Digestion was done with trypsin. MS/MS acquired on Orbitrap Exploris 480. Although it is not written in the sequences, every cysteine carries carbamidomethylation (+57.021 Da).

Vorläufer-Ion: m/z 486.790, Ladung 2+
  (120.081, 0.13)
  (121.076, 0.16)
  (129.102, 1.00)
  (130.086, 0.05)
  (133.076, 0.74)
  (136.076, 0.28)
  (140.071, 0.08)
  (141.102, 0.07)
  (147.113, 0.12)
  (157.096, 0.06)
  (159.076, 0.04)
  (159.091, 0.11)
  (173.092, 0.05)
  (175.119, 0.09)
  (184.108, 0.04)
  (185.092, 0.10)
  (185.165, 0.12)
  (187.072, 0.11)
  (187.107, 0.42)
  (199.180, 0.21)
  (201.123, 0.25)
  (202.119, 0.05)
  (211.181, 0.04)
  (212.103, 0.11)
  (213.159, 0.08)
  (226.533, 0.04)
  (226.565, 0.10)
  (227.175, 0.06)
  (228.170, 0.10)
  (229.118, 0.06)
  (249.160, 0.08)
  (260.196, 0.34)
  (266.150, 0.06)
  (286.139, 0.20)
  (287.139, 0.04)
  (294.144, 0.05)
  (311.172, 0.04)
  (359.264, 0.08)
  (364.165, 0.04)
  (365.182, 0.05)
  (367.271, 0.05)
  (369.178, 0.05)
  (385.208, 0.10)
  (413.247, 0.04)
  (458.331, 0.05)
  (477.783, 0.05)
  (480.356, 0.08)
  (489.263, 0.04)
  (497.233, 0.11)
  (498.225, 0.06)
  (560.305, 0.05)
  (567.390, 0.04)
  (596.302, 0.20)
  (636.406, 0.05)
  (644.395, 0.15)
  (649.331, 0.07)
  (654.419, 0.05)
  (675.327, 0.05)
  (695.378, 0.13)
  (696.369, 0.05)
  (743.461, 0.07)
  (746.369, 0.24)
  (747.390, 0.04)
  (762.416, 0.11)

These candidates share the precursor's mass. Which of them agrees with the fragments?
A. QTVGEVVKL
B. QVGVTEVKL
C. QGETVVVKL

A. The matched b and y ions number 5 for A, 2 for B and 3 for C.

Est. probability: 0.99
Peaks accounted for: y(2) 260.196, y(3) 359.264, y(4) 458.331, y(6) 644.395, y(7) 743.461, b(2)-H2O 212.103, b(3)-H2O 311.172, b(4)-NH3 369.178, b(5)-H2O 497.233, b(6)-H2O 596.302, a(2) 202.119, parent-H2O 2+ 477.783